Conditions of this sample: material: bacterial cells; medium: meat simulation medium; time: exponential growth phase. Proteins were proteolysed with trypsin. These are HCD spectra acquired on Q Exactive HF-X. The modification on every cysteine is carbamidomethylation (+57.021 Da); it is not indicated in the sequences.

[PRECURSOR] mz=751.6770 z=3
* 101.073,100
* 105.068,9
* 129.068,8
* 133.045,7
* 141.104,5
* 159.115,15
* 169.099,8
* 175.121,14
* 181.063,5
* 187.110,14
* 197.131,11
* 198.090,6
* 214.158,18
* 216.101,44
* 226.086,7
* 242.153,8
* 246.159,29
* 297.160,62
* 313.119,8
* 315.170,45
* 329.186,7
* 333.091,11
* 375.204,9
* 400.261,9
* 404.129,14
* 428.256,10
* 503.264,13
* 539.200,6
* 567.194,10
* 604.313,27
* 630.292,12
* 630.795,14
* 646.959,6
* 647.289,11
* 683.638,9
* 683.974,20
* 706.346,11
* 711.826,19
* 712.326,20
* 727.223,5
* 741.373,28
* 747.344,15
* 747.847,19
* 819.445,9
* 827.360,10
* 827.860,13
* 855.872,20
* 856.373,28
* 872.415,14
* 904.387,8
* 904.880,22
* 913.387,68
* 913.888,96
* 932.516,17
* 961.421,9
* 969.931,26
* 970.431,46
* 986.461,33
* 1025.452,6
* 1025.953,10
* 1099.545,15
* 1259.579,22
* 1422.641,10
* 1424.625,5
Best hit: VSQIN(deam)GCAYCINMHTQEAR
Est. probability: 0.98
Mods: deamidation on N5 | Formula: C91H145N29O32S3 | Theoretical neutral mass: 2251.9773 Da | Taxon: Carnobacterium maltaromaticum
Peak assignments: 101.073 Q immonium, 133.045 C(cam) immonium, 159.115 a2, 169.099 b2-H2O, 175.121 y1, 187.110 b2, 198.090 int. SQ-H2O, 214.158 int. QI-CO, 216.101 int. SQ, 242.153 int. QI, 246.159 y2, 297.160 b3-H2O, 315.170 b3, 329.186 int. SQI, 333.091 int. N(deam)GC, 375.204 y3, 400.261 a4, 404.129 int. N(deam)GCA, 428.256 b4, 503.264 y4, 604.313 y5, 630.292 y10^2+, 630.795 y10^2+ isotope, 646.959 y16^3+, 647.289 y16^3+ isotope, 711.826 y11^2+, 712.326 y11^2+ isotope, 741.373 y6, 747.344 y12^2+, 747.847 y12^2+ isotope, 827.360 y13^2+, 827.860 y13^2+ isotope, 855.872 y14^2+, 856.373 y14^2+ isotope, 872.415 y7, 904.387 y15-H2O^2+, 904.880 y15-NH3^2+, 913.387 y15^2+, 913.888 y15^2+ isotope, 961.421 y16-NH3^2+, 969.931 y16^2+, 970.431 y16^2+ isotope, 986.461 y8, 1025.452 y17-NH3^2+, 1025.953 y17-NH3^2+ isotope, 1099.545 y9, 1259.579 y10, 1422.641 y11